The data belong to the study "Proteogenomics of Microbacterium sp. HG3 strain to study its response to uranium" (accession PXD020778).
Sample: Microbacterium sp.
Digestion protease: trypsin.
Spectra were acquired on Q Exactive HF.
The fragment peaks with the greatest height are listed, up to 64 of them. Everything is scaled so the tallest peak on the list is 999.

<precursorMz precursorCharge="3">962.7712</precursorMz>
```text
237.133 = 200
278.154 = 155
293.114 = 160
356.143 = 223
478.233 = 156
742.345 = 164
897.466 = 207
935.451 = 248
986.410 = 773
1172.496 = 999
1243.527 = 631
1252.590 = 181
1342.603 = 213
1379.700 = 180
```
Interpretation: GKGLDPVETPEEYEVAWDETYEAMK, 0.90
Formula: C128H188N28O46S; Mass error: -1.2 ppm; Protein: Protein translocase subunit SecA (secA, A0AAJ5V9M0); Precursor neutral mass: 2885.292 Da; Stretches of unproven order: G1-T9, P10-E12, Y13-E14, D18-E19, T20-Y21, E22-A23, M24-K25
Ion assignments:
* 278.154 = y2
* 293.114 = EY internal
* 356.143 = PEE internal
* 478.233 = y4
* 742.345 = y6
* 897.466 = b9
* 986.410 = y8
* 1172.496 = y9
* 1243.527 = y10
* 1252.590 = b12
* 1342.603 = y11